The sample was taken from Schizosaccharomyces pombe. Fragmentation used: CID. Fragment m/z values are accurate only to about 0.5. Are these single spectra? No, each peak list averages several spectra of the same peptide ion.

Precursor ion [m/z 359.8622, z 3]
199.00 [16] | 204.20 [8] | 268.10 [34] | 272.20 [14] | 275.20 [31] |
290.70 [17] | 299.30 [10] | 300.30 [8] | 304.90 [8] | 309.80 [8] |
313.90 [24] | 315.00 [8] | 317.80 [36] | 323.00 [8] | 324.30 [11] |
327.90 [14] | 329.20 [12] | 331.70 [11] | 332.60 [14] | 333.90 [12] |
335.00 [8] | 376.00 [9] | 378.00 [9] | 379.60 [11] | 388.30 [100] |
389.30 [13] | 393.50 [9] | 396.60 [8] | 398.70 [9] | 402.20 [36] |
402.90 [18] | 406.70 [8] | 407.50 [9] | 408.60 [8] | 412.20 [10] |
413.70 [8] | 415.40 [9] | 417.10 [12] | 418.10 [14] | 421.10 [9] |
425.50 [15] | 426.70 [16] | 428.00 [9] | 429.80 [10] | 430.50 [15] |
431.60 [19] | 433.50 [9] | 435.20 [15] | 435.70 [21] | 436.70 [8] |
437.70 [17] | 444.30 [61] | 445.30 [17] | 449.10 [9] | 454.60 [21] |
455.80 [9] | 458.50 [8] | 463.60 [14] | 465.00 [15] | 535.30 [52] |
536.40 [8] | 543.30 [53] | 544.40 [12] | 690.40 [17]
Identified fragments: 388.30 = y4 | 444.30 = b4 | 543.30 = b5 | 535.30 = y5 | 402.20 = b7 2+ | 317.80 = y6 2+ | 268.10 = y5 2+ | 275.20 = y3 | 445.30 = b4 isotope | 690.40 = b6 | 272.20 = b5 2+ | 389.30 = y4 isotope | 329.20 = b3 | 544.40 = b5 isotope | 204.20 = y2 | 536.40 = y5 isotope
Sequences that fit:
1) RATDVM[Oxidation]IAGK (prob. 99%)
PTMs: oxidation on M6; Formula: C44H80N14O15S; Theoretical neutral mass: 1076.5648 Da; Source protein: Adenosylhomocysteinase (pi047, O13639); Residues: 206-215; Protein's organism: Schizosaccharomyces pombe